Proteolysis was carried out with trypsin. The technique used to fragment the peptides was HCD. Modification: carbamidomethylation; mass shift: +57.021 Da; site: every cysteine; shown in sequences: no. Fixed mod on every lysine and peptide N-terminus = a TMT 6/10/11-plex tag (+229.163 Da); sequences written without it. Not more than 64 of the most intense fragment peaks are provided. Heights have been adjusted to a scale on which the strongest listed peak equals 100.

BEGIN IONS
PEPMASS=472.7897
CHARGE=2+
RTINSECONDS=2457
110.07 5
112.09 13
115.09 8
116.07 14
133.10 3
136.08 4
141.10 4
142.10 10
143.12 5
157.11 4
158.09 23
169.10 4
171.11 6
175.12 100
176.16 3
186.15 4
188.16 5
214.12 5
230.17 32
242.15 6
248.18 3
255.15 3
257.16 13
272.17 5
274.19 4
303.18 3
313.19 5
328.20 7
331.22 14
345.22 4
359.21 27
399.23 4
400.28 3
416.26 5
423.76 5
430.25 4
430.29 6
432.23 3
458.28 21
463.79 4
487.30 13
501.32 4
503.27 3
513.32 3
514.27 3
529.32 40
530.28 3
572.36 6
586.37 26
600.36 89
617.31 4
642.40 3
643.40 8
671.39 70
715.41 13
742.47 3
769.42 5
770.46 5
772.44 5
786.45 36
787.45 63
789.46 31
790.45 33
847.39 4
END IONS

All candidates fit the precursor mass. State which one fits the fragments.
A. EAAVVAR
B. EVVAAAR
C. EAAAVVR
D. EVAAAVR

EVAAAVR (D). b and y ions matched in the spectrum: 7 for A, 6 for B, 7 for C and 12 for D.

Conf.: 0.99
Peak assignments:
* 112.09 = immonium R-NH3
* 143.12 = internal VA-CO
* 157.11 = y1-H2O+
* 158.09 = y1-NH3+
* 171.11 = internal VA
* 175.12 = y1+
* 214.12 = internal AAA
* 230.17 = intact tag
* 242.15 = internal VAA
* 257.16 = y2-NH3+
* 274.19 = y2+
* 313.19 = internal VAAA
* 328.20 = y3-NH3+
* 331.22 = a1+
* 345.22 = y3+
* 359.21 = b1+
* 399.23 = y4-NH3+
* 416.26 = y4+
* 430.29 = a2+
* 458.28 = b2+
* 463.79 = p-H2O++
* 487.30 = y5+
* 501.32 = a3+
* 529.32 = b3+
* 572.36 = a4+
* 586.37 = y6+
* 600.36 = b4+
* 643.40 = a5+
* 671.39 = b5+
* 742.47 = a6+
* 770.46 = b6+